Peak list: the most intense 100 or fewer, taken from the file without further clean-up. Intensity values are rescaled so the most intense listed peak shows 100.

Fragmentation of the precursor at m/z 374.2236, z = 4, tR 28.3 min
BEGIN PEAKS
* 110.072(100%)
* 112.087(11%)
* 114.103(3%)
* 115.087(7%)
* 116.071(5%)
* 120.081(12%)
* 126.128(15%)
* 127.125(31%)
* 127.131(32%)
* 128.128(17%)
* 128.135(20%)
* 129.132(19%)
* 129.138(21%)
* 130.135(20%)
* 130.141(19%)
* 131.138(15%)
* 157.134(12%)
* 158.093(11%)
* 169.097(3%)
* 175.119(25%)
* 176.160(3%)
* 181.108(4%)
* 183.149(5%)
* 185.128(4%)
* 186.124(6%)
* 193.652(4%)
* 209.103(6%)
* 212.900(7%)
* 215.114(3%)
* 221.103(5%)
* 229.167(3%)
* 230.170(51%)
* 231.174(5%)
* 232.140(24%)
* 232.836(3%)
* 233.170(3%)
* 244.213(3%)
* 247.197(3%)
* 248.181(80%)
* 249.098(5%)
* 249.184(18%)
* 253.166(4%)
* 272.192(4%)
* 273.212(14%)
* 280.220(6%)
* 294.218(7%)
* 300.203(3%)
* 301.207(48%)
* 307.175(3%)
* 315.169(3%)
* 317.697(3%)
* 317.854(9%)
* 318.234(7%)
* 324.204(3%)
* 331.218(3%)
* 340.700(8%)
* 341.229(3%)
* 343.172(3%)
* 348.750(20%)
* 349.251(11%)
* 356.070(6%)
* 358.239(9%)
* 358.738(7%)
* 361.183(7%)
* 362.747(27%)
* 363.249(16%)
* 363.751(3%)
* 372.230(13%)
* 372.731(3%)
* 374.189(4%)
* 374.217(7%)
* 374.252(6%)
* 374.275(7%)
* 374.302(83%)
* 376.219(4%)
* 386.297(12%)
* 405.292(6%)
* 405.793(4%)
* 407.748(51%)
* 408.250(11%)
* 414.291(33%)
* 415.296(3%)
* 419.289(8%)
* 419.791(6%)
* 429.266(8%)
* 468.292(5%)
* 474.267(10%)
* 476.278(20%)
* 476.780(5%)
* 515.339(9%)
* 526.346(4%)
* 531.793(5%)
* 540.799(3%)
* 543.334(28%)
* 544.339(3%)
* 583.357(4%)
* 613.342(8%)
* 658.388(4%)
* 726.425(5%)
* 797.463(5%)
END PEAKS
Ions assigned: 175.119 y(1)+, 232.140 y(2)+, 361.183 y(3)+, 474.267 y(4)+, 372.230 y(6)++, 407.748 y(7)++, 476.278 y(8)++, 317.854 y(8)+++, 540.799 y(9)++, 301.207 b(1)+, 414.291 b(2)+, 543.334 b(3)+, 340.700 b(4)++, 376.219 b(5)++, 158.093 y(1)-NH3+, 215.114 y(2)-NH3+, 343.172 y(3)-H2O+, 613.342 y(5)-NH3+, 307.175 y(5)-NH3++, 726.425 y(6)-NH3+, 797.463 y(7)-NH3+, 531.793 y(9)-H2O++, 273.212 a(1)+, 386.297 a(2)+, 515.339 a(3)+, 157.134 internal AL-CO, 181.108 internal HA-CO, 185.128 internal AL, 209.103 internal HA, 341.229 internal ALR, 110.072 imm. H, 112.087 imm. R-NH3, 230.170 tag ion, 126.128 tag reporter, 127.125 tag reporter, 127.131 tag reporter, 128.128 tag reporter, 128.135 tag reporter, 129.132 tag reporter, 129.138 tag reporter, 130.135 tag reporter, 130.141 tag reporter, 131.138 tag reporter, 231.174 tag ion isotope, 372.731 y(6)++ isotope, 408.250 y(7)++ isotope, 415.296 b(2)+ isotope, 476.780 y(8)++ isotope, 544.339 b(3)+ isotope
Leading candidate: [+229.1629]-AIEHALRLEGR
Match confidence: 99%
Alternative assignments: none
PTMs: a TMT 6/10/11-plex tag on the N-terminus
Molecular formula: C62[13C]4H113N20[15N]O18
Precursor mass error: -1.6 ppm
Backbone bonds with an ion: 9 of 10
Neutral mass: 1492.865 Da
Order not shown by the fragments: L6-R7

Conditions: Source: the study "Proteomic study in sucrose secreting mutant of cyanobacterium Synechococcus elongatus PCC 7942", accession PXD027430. Derived from Synechococcus elongatus PCC 7942 = FACHB-805. Proteomic analysis of a Synechococcus elongatus PCC 7942 strain engineered for inducible sucrose secretion, to see how sucrose export changes the proteome. Samples were TMT-labelled and pooled, so the single run holds several conditions mixed together. The sample: strain: PCC 7942. The proteins were cleaved with trypsin. Run on Q Exactive HF.